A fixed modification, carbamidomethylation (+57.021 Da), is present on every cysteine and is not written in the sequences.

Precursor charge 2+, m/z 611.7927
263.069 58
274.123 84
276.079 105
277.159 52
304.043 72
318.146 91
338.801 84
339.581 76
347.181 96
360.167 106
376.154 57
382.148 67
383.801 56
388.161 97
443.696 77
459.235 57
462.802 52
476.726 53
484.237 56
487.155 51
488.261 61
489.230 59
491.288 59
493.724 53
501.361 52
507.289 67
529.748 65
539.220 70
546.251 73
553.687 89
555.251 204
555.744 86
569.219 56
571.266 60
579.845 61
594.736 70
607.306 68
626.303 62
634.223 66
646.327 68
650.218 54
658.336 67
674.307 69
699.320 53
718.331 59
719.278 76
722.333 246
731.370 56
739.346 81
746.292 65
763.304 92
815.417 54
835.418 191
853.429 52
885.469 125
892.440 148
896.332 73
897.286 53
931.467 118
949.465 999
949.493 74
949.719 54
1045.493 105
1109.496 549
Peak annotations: {"263.07": "internal DM(+15.99)", "274.12": "b2", "360.17": "a4", "376.15": "internal LDM(+15.99)", "388.16": "b4", "546.25": "y10-H2O++", "555.25": "y10++", "607.31": "y5", "658.34": "y6-CH4SO", "722.33": "y6", "763.30": "b7", "835.42": "y7", "892.44": "y8", "931.47": "y9-H2O", "949.47": "y9", "1045.49": "y10-CH4SO", "1109.50": "y10"}
Possible sequences:
* ICGGLDM(+15.99)LAEK | 99%
Mods: oxidation on M7 | Theoretical neutral mass: 1221.5733 Da | Precursor error: -2.0 ppm | Share of listed intensity explained: 51% | Backbone bonds with an ion: 7 of 10 | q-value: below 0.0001 | From protein: Acidic leucine-rich nuclear phosphoprotein 32 family member B (ANP32B, Q3SZC6) | Location: 76-86 | Stretches of unproven order: L8-K11

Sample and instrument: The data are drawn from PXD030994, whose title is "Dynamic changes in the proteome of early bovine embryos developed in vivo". Taxonomy: Bos taurus. Enzyme: trypsin. Recorded on timsTOF Pro.